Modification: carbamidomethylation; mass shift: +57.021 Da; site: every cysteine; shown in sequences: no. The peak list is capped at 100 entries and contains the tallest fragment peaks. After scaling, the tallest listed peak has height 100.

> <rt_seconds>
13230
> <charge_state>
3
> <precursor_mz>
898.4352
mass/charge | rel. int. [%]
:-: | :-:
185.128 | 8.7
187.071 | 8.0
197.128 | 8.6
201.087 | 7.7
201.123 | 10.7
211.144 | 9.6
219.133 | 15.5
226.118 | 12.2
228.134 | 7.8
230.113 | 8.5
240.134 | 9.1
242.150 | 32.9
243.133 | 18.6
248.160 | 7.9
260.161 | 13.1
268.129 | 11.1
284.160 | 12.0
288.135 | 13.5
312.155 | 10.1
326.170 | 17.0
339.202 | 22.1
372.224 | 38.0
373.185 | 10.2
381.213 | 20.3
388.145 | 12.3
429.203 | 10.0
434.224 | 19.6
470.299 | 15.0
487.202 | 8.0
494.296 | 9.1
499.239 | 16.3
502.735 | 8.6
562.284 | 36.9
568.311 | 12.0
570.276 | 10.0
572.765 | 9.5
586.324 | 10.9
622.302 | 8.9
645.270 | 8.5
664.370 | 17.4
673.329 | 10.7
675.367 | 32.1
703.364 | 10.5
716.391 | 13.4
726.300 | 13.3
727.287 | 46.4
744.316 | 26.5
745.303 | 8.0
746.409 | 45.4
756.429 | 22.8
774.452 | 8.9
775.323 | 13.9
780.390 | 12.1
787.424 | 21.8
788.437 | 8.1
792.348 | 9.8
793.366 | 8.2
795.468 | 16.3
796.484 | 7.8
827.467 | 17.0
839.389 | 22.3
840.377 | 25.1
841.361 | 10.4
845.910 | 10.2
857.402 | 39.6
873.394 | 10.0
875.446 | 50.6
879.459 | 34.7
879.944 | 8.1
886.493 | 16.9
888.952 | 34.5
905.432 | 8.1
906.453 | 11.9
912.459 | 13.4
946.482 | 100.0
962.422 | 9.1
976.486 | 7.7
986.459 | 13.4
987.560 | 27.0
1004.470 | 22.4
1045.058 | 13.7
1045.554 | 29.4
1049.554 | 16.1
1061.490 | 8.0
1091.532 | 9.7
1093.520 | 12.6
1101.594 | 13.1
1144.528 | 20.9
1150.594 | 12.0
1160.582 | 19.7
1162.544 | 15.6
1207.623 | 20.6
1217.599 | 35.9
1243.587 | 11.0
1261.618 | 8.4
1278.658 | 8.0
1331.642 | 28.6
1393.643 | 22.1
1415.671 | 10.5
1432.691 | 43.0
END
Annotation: 248.160 [y2]; 434.224 [y4]; 562.284 [y5]; 675.367 [y6]; 746.409 [y7]; 875.446 [y8]; 946.482 [y9]; 1045.554 [y10]; 1160.582 [y11]; 1217.599 [y12]; 1331.642 [y13]; 1432.691 [y14]; 230.113 [b2]; 744.316 [b7]; 857.402 [b8]; 1004.470 [b9]; 1061.490 [b10]; 1162.544 [b11]; 1415.671 [y14-NH3]; 726.300 [b7-H2O]; 727.287 [b7-NH3]; 839.389 [b8-H2O]; 840.377 [b8-NH3]; 986.459 [b9-H2O]; 1144.528 [b11-H2O]; 1243.587 [b12-H2O]; 185.128 [internal AI]; 187.071 [internal GE]; 201.087 [internal AE]; 201.123 [internal TV]; 242.150 [internal IQ]; 388.145 [internal TNGD]
Putative IDs:
#1 QTGEDNVLFGTVTNGDVAEAIQDATK: 99%
Monoisotopic mass: 2692.2828 Da
Explained intensity: 47%
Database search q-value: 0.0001
Neutral mass: 2692.284 Da
Residues the ladder does not order: Q1-T2, G3-V7, D23-A24, T25-K26

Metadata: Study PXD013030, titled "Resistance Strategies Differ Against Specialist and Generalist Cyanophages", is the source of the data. Digested with trypsin. Instrument = Q Exactive; fragmentation = HCD.